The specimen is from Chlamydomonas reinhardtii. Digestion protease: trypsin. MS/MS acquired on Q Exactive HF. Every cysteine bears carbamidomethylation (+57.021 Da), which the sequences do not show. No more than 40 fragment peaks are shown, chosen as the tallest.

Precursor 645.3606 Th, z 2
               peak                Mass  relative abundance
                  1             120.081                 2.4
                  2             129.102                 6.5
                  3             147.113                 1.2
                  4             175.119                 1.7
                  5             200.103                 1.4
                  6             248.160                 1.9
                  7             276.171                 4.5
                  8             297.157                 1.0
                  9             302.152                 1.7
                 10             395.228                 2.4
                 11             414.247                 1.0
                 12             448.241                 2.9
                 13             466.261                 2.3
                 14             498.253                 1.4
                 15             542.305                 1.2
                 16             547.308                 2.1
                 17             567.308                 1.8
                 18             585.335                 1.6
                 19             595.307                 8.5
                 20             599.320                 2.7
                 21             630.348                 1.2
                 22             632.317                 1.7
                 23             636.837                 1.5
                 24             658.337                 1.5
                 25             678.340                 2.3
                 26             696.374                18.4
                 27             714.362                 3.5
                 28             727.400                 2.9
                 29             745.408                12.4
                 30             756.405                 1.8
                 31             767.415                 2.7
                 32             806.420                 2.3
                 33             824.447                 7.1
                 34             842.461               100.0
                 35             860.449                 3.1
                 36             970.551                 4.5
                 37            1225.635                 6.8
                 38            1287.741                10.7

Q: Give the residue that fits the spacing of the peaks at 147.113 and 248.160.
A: Spacing 101.047 -> threonine (T), residue mass 101.048.

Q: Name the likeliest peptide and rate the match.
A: ATFKPPTVAETK
Estimated confidence: 0.99

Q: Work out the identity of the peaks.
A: 120.081: F immonium, 129.102: y1-H2O, 147.113: y1, 248.160: y2, 276.171: internal FK, 302.152: b3-H2O, 395.228: internal PPTV, 448.241: y4, 498.253: internal PTVAE, 547.308: y5, 595.307: internal PPTVAE, 630.348: y6-H2O, 636.837: parent-NH3++, 727.400: y7-H2O, 745.408: y7, 824.447: y8-H2O, 970.551: y9

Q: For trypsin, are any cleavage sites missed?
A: None were missed.

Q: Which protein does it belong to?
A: Uncharacterized protein (CHLRE_13g562850v5, A8HR79), residues 38 to 49.